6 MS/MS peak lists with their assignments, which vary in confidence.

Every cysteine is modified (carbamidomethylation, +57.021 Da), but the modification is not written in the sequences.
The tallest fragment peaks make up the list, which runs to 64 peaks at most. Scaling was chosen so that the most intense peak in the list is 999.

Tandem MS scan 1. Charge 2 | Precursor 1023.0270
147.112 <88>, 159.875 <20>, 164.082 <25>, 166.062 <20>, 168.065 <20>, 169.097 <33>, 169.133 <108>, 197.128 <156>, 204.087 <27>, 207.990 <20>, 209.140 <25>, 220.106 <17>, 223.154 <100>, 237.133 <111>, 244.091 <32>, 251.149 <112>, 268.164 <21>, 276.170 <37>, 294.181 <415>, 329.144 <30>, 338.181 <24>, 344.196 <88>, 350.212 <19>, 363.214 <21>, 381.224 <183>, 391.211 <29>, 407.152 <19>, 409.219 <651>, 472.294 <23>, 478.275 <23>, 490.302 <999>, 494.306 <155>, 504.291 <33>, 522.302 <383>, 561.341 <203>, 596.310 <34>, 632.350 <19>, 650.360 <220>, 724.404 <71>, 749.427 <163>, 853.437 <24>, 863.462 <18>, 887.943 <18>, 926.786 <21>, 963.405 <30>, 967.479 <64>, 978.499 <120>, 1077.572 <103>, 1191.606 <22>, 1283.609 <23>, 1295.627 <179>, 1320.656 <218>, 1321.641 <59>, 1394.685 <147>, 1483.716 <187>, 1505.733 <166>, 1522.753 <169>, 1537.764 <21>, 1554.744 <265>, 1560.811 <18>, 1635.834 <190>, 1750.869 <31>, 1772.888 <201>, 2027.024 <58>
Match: unknown

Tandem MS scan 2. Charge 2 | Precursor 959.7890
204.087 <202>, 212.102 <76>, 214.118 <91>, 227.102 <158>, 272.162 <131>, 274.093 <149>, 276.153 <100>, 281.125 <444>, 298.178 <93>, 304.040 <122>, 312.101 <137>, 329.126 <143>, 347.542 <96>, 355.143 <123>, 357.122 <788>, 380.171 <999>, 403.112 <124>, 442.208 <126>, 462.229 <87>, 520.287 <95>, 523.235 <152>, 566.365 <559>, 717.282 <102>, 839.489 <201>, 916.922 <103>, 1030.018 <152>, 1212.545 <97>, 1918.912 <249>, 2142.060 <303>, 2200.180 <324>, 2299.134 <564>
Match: not identified

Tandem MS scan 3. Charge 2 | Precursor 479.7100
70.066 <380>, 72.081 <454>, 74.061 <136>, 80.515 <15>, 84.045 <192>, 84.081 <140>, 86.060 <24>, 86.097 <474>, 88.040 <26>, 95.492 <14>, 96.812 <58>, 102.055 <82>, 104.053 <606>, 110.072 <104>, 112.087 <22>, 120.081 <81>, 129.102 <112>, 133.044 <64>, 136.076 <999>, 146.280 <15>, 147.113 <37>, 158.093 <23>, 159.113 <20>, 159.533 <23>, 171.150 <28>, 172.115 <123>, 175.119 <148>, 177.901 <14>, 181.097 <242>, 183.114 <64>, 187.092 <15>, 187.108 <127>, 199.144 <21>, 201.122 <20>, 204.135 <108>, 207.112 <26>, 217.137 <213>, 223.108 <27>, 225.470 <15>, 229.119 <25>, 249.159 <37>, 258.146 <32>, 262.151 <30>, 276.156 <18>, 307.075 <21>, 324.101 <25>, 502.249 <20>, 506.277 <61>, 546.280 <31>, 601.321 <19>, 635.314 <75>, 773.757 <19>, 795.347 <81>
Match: YCESIMR
Est. probability: 0.55
Also possible: something unlisted [0.45]
Ions assigned: 84.05 imm E-H2O | 86.10 imm L/I | 102.06 imm E | 104.05 imm M | 112.09 imm R-NH3 | 133.04 imm C(cam) | 136.08 imm Y | 158.09 y1-NH3 | 175.12 y1 | 183.11 int SI-H2O | 201.12 int SI | 324.10 b2 | 506.28 y4 | 635.31 y5 | 795.35 y6

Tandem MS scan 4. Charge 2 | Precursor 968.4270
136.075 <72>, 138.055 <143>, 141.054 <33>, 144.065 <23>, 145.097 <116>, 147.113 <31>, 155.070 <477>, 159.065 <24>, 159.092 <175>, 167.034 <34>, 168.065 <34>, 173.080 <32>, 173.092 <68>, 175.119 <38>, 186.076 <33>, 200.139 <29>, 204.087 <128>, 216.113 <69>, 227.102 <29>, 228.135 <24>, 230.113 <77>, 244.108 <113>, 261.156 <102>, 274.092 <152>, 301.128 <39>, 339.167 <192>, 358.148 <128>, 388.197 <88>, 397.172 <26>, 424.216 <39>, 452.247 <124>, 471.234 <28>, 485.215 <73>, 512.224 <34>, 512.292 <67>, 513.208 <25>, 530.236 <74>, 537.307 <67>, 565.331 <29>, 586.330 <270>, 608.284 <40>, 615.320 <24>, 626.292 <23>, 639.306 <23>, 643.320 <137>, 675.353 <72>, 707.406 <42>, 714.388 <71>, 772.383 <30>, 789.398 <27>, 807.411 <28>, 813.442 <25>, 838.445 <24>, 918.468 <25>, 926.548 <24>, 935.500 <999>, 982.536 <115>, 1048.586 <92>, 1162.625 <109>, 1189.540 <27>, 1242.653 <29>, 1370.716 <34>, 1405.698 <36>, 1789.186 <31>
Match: no confident match

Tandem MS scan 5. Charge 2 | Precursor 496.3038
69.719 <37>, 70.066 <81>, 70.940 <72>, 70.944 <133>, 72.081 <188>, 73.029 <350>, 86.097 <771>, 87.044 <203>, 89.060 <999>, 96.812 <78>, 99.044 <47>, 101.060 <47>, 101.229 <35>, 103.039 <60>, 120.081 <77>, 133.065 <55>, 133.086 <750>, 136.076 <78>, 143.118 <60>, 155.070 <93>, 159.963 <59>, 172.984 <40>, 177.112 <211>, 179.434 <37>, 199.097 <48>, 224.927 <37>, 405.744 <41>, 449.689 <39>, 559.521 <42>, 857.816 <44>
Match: unknown

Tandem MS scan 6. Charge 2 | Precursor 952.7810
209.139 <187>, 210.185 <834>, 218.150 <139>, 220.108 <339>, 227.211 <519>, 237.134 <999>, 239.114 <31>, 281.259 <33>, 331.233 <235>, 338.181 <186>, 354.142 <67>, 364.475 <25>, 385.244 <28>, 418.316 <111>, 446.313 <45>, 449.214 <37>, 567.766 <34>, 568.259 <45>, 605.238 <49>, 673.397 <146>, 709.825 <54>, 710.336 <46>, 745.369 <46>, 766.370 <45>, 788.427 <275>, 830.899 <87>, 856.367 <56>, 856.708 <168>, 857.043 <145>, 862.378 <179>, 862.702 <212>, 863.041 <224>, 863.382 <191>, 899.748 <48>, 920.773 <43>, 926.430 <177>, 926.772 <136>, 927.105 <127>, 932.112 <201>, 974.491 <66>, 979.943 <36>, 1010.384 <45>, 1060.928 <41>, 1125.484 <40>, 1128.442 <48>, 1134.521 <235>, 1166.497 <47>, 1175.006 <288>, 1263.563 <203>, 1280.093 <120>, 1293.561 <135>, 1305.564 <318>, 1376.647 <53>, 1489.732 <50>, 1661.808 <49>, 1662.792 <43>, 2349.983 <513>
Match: no reliable match

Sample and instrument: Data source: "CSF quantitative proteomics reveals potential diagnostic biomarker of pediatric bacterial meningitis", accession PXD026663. The sample was obtained from Homo sapiens. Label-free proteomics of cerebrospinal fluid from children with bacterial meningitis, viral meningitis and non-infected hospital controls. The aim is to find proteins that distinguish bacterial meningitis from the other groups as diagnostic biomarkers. The peptides result from digestion with trypsin. Which instrument? Q Exactive. Peaks come from MaxQuant's processed lists, in which most multiply charged fragments are given as 1+.